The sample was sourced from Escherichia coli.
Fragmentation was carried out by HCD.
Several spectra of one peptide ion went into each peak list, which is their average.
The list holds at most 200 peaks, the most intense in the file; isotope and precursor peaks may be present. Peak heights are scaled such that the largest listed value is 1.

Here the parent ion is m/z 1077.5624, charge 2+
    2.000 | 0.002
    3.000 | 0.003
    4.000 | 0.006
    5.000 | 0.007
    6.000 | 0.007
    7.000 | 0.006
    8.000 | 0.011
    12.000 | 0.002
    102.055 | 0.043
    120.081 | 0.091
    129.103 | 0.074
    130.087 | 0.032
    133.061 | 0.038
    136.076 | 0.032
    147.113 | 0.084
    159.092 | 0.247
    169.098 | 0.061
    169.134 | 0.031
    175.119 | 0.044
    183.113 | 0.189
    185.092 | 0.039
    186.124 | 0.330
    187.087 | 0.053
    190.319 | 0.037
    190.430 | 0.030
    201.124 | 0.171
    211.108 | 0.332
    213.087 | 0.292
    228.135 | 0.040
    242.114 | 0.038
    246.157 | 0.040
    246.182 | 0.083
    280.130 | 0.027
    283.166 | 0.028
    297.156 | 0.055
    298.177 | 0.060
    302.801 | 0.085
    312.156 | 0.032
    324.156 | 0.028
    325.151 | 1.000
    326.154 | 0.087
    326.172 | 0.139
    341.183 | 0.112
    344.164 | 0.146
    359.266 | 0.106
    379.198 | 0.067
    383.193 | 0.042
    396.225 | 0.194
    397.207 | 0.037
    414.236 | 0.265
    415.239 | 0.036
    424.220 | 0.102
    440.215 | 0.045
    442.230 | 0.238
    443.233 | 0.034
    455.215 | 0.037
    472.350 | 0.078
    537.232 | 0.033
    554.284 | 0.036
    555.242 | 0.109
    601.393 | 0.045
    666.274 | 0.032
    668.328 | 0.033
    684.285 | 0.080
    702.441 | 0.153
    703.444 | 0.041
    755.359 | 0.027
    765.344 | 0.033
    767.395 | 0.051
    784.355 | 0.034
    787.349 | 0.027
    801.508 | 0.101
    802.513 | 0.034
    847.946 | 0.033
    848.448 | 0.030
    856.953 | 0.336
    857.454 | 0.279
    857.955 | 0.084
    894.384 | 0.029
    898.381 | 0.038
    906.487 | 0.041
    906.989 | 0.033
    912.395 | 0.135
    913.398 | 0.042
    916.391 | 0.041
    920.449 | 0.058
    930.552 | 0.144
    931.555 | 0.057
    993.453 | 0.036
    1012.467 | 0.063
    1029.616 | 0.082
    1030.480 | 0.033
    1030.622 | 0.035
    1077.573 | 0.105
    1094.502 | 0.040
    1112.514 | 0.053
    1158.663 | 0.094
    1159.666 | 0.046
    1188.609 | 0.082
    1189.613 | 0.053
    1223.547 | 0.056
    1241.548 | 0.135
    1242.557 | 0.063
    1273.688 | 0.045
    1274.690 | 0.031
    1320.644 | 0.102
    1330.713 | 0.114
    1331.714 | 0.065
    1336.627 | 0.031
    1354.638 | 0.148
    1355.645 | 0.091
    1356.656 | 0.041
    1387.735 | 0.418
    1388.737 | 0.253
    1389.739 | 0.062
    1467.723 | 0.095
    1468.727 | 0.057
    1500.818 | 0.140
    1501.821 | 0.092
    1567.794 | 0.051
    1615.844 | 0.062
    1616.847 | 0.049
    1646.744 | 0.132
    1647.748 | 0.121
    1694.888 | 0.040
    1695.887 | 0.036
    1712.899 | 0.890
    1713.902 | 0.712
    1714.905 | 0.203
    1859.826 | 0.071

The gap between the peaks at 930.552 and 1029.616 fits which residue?
Taking the difference yields 99.064, in agreement with valine (V), residue mass 99.068.

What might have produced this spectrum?
EVNVPDIGGDEVEVTEILVK (prob. 0.99)

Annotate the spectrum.
147.113 → y1+
246.182 → y2+
359.266 → y3+
472.350 → y4+
601.393 → y5+
702.441 → y6+
801.508 → y7+
930.552 → y8+
1029.616 → y9+
1158.663 → y10+
1273.688 → y11+
1330.713 → y12+
1387.735 → y13+
1500.818 → y14+
1615.844 → y15+
1712.899 → y16+
856.953 → y16++
906.487 → y17++
442.230 → b4+
767.395 → b7+
129.103 → y1-H2O+
130.087 → y1-NH3+
1694.888 → y16-H2O+
847.946 → y16-H2O++
211.108 → b2-H2O+
325.151 → b3-H2O+
424.220 → b4-H2O+
102.055 → a1+
201.124 → a2+
414.236 → a4+
1077.573 → prec++
185.092 → int(PD-CO)
213.087 → int(PD)
228.135 → int(IGG)
312.156 → int(VPD)
326.172 → int(PDI)
383.193 → int(PDIG)
440.215 → int(PDIGG)
555.242 → int(PDIGGD)
326.154 → b3-H2O+ M+1
415.239 → a4+ M+1
443.233 → b4+ M+1
703.444 → y6+ M+1
802.513 → y7+ M+1
848.448 → y16-H2O++ M+1
857.454 → y16++ M+1
857.955 → y16++ M+2
906.989 → y17++ M+1
931.555 → y8+ M+1
1030.622 → y9+ M+1
1159.666 → y10+ M+1
1274.690 → y11+ M+1
1331.714 → y12+ M+1
1388.737 → y13+ M+1
1389.739 → y13+ M+2
1501.821 → y14+ M+1
1616.847 → y15+ M+1
1695.887 → y16-H2O+ M+1
1713.902 → y16+ M+1
1714.905 → y16+ M+2

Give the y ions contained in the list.
y1, y2, y3, y4, y5, y6, y7, y8, y9, y10, y11, y12, y13, y14, y15, y16 and y17.